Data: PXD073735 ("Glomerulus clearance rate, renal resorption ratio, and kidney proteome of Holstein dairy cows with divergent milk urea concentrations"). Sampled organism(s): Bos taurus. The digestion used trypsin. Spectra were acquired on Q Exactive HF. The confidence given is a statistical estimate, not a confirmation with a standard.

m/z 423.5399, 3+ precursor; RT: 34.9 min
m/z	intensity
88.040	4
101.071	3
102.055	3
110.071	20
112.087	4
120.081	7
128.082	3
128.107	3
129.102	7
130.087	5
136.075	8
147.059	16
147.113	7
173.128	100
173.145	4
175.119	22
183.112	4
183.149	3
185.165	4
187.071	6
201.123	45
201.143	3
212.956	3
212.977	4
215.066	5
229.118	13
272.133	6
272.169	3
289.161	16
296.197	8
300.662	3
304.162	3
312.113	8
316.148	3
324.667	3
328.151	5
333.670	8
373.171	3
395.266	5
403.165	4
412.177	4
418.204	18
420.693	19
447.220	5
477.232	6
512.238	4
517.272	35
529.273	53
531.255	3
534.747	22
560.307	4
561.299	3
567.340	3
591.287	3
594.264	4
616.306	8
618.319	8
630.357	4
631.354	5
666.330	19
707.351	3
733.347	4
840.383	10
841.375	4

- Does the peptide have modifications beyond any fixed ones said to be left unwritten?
  Yep: propionamide on C5.

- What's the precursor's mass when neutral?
  A neutral mass of 1267.598 Da follows from (m/z − 1.00728) × 3.

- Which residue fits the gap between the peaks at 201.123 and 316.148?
  The gap is 115.025, which matches aspartate (D), residue mass 115.027.

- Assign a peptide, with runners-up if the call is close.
  SLDIC[Propionamide]HPQER
Confidence: 0.99

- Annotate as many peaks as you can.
  175.119: y1
304.162: y2
529.273: y4
666.330: y5
333.670: y5++
840.383: y6
420.693: y6++
477.232: y7++
534.747: y8++
591.287: y9++
201.123: b2
316.148: b3
324.667: y5-H2O++
412.177: y6-NH3++
183.112: b2-H2O
173.128: a2
229.118: int. LD
312.113: int. C[Propionamide]H
403.165: int. DIC[Propionamide]
88.040: D immonium
101.071: Q immonium
102.055: E immonium
110.071: H immonium
112.087: R-NH3 immonium

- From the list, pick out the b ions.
  b2 and b3.

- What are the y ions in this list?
  y1, y2, y4, y5, y6, y7, y8 and y9.